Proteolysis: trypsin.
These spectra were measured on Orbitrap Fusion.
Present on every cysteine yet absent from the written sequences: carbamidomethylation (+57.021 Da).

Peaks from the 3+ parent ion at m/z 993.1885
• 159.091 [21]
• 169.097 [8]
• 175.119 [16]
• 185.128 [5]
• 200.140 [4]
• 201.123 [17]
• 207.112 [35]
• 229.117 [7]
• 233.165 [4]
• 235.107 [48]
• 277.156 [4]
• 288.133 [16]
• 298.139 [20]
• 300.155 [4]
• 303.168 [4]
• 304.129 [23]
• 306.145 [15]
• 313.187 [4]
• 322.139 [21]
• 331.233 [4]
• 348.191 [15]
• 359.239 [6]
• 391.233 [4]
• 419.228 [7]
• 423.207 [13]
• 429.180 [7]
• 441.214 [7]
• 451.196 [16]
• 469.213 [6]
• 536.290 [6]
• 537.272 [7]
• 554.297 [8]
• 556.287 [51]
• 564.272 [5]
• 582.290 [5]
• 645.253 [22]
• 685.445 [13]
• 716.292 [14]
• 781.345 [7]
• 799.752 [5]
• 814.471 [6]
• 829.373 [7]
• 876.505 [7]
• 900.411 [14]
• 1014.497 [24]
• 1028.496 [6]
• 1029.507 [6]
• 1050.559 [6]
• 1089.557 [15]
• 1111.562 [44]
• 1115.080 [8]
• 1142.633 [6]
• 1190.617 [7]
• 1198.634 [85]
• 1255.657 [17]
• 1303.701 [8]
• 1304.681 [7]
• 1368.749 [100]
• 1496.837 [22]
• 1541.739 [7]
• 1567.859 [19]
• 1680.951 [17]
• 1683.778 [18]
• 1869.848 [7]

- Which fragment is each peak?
  y1 +R = 175.119, y3 +LA = 359.239, y7 = 685.445, y8 +E = 814.471, y12 = 1142.633, y14 +PE = 1368.749, y15 +K = 1496.837, y16 +A = 1567.859, y17 +L = 1680.951, y18++ +A = 876.505, y24++ = 1198.634, b2 +YA = 235.107, b3 +S = 322.139, b4 +F = 469.213, b5 +L = 582.290, b3-H2O = 304.129, b4-H2O = 451.196, b5-H2O = 564.272, a2 = 207.112, a4 = 441.214, a5 = 554.297, internal-PA = 169.097, internal-AL = 185.128, internal-AK = 200.140, internal-ASF-H2O = 288.133, internal-PAE = 298.139, internal-DAL = 300.155, internal-ASF = 306.145, internal-SFL = 348.191, internal-ASFL = 419.228, internal-PAEM = 429.180, internal-PAEMTD = 645.253

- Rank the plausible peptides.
  YASFLPAEMTDALAKPEGSALEGGLVLAR - fairly high

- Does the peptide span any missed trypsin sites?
  None present.

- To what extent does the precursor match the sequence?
  Calculated m/z 993.1828 implies an error of +5.7 ppm.

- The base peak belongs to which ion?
  The ion observed at m/z 1368.749 is y14. It represents the last 14 residues (PEGSALEGGLVLAR), charge 1+.